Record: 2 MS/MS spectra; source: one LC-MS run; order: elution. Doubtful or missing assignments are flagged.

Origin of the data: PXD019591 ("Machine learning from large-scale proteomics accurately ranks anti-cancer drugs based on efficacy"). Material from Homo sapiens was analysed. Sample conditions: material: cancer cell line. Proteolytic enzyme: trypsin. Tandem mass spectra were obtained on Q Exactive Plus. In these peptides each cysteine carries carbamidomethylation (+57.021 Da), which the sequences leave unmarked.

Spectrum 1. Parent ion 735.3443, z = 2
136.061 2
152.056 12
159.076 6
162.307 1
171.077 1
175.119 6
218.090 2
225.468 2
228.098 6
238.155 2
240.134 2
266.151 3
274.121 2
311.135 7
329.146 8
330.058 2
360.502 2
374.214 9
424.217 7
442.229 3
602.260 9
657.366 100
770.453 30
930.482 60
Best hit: SAS[+79.9663]TLCLPSVGAAR - 85% or SAST[+79.9663]LCLPSVGAAR - 10%
PTMs: phosphorylation on S3; Molecular formula: C57H101N18O23PS; Precursor error: -0.3 ppm; Share of listed intensity explained: 84%; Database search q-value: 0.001
Ions assigned (first sequence):
y7: 657.366
y9: 930.482
y8: 770.453
y4: 374.214
b6-H3PO4: 602.260
b4-H3PO4: 329.146
b2: 159.076
b3-H3PO4: 228.098
y1: 175.119
b5-H3PO4: 442.229
internal LC: 274.121

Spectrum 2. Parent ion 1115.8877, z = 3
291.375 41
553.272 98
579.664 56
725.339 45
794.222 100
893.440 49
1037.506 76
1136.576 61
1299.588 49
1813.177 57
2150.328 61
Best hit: AHSS[+79.9663]PASLQLGAVSPGTLTPTGVVSGPAATPTAQH - 30% or AHSSPAS[+79.9663]LQLGAVSPGTLTPTGVVSGPAATPTAQH - 10% or AHSSPASLQLGAVS[+79.9663]PGTLTPTGVVSGPAATPTAQH - 10% or AHS[+79.9663]SPASLQLGAVSPGTLTPTGVVSGPAATPTAQH - 5% or something unlisted - 45%
Ions assigned (first sequence):
y5: 553.272
y11: 1037.506
y12: 1136.576
b13: 1299.588
y9: 893.440